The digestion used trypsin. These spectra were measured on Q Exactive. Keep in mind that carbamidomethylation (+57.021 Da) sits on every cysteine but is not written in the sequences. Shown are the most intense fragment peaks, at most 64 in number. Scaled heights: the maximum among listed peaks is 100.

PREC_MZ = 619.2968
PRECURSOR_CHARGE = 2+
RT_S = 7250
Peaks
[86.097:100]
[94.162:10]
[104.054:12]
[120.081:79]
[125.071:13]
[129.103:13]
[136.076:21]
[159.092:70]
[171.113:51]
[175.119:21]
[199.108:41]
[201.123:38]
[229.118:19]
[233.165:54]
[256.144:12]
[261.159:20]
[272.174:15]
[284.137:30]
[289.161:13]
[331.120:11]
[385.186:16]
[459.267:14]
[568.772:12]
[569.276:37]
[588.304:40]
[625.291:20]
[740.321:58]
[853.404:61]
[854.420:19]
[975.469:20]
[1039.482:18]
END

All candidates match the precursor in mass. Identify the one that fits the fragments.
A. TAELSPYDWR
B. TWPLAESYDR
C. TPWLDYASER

C (TPWLDYASER). Tally of matched b and y ions: 2 for A, 5 for B and 8 for C.

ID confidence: almost certain, 99%
Fragment matches:
| m/z | ion |
|---|---|
| 86.10 | imm L/I |
| 136.08 | imm Y |
| 159.09 | imm W |
| 171.11 | a2+ |
| 175.12 | y1+ |
| 199.11 | b2+ |
| 201.12 | internal LD-CO |
| 229.12 | internal LD |
| 256.14 | internal PW-CO |
| 284.14 | internal PW |
| 385.19 | b3+ |
| 568.77 | y9++ |
| 625.29 | y5+ |
| 740.32 | y6+ |
| 853.40 | y7+ |
| 1039.48 | y8+ |